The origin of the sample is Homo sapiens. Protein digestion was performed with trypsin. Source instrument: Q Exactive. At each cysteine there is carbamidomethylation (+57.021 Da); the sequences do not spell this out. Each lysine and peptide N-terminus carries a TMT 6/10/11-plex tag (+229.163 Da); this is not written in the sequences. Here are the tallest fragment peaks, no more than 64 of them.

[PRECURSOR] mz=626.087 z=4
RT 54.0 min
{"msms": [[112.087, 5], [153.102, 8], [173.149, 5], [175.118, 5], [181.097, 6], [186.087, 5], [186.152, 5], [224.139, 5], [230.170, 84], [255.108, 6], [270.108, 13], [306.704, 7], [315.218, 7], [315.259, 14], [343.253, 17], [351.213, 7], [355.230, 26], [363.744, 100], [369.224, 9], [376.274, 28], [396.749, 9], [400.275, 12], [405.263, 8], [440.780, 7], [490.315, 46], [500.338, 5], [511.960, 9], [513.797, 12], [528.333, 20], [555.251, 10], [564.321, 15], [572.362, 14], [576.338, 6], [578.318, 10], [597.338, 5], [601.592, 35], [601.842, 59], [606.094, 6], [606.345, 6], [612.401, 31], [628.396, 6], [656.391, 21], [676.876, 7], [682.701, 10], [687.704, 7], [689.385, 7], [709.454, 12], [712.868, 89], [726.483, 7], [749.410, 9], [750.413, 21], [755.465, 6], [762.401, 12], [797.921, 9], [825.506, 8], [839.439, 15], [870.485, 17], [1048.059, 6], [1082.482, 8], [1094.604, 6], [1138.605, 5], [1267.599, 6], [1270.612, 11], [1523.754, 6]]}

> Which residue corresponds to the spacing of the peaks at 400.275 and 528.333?
Spacing 128.058 -> glutamine (Q), residue mass 128.059.

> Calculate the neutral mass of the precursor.
Applying (m/z − 1.00728) × 4 yields 2500.319 Da.

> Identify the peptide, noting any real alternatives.
IGQQVDREPGDVAT(+79.97)PPRK
Certainty: 99%

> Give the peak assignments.
376.27 (y1), 315.22 (y3(2+)), 726.48 (y4), 363.74 (y4(2+)), 343.25 (b1), 400.28 (b2), 528.33 (b3), 656.39 (b4), 755.47 (b5), 870.49 (b6), 513.80 (b7(2+)), 578.32 (b8(2+)), 712.87 (b11(2+)), 762.40 (b12(2+)), 797.92 (b13(2+)), 612.40 (y3-17), 306.70 (y3-17(2+)), 709.45 (y4-17), 355.23 (y4-17(2+)), 405.26 (y5-98(2+)), 440.78 (y6-98(2+)), 490.32 (y7-98(2+)), 576.34 (y9-98(2+)), 689.39 (y11-98(2+)), 1138.61 (b8-17), 839.44 (b14-98(2+)), 315.26 (a1), 500.34 (a3), 628.40 (a4), 601.59 (precursor-98(4+)), 186.09 (int. GQ), 270.11 (int. PGD), 351.21 (int. PPR), 112.09 (Imm-R-17), 230.17 (cleaved tag), 601.84 (precursor-98(4+) isotope)

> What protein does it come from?
Origin recognition complex subunit 6 (ORC6, Q9Y5N6), residues 182 to 199.

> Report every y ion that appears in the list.
y1, y3 and y4.

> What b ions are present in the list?
b1, b2, b3, b4, b5, b6, b7, b8, b11, b12 and b13.

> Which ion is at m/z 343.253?
The signal at m/z 343.253 is annotated b1: the first residue (I), charge 1+.